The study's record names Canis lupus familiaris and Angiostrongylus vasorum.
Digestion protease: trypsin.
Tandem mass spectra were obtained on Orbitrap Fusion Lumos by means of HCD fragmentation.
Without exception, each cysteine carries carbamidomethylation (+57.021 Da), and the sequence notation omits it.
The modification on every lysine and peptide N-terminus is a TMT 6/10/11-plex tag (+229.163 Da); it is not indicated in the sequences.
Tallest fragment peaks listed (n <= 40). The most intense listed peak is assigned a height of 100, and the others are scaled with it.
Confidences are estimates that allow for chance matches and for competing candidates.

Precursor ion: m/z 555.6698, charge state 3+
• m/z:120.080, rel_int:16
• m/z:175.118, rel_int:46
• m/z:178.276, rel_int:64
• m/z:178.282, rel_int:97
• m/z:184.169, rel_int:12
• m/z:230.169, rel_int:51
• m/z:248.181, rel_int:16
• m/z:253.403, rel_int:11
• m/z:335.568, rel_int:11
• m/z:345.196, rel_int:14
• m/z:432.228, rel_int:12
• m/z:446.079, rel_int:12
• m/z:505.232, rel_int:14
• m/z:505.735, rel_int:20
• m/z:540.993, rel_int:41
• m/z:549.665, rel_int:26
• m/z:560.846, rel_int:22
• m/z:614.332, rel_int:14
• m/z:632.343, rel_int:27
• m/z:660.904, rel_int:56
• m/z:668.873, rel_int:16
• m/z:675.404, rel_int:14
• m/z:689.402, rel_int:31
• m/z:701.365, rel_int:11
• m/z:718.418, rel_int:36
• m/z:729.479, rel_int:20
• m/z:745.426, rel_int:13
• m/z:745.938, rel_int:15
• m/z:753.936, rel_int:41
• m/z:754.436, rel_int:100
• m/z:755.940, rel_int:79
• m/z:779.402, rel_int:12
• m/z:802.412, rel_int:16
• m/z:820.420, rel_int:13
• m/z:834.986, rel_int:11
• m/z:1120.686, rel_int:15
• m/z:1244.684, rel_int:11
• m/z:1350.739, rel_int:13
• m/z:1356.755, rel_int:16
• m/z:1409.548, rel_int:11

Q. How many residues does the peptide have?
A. Residues: 11.

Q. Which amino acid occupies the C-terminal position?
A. Arginine [R].

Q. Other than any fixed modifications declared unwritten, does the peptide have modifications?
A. No, none to report.

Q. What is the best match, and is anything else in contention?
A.
1) DSLSSTVTKLR (99%)

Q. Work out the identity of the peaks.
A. 660.904 y(10)++, 230.169 tag ion, 175.118 y(1), 689.402 b(9)++, 632.343 b(4), 549.665 precursor-H2O+++, 560.846 y(8)++, 729.479 y(4)-NH3, 802.412 b(6)-H2O, 1120.686 y(8), 745.938 b(10)++, 345.196 b(1), 614.332 b(4)-H2O, 820.420 b(6), 432.228 b(2), 701.365 b(5)-H2O

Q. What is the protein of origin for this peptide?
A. Apolipoprotein A-I (APOA1, P02648, Canis lupus), residues 74 to 84.

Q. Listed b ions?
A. b1, b2, b4, b6, b9 and b10.

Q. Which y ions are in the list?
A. y1, y8 and y10.